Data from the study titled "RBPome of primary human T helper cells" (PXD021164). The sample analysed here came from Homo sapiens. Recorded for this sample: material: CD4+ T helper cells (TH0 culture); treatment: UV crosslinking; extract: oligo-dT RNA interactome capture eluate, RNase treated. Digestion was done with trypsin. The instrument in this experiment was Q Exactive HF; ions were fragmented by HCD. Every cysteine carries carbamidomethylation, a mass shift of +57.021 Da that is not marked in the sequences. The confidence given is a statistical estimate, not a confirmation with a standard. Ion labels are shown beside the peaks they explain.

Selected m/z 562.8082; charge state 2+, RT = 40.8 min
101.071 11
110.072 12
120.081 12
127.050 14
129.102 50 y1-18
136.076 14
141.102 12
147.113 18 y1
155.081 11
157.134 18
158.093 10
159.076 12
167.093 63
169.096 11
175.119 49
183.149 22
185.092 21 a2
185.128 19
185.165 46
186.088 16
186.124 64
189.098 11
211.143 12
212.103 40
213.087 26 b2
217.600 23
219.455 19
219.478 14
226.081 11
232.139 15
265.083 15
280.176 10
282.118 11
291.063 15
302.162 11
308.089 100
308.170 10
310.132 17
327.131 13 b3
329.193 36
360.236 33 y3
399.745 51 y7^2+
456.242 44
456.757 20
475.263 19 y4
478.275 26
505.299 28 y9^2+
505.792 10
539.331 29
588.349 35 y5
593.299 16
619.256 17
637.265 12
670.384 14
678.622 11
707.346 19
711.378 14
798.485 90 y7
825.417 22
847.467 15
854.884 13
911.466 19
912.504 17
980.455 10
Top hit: DPNPIIDGRK
ID confidence: 99%
Formula: C48H81N15O16 | Monoisotopic mass: 1123.5986 Da | Mass error: +2.9 ppm | Explained intensity: 26% | Neutral mass: 1123.602 Da | Residues whose order the peaks leave open: P4-I5, G8-R9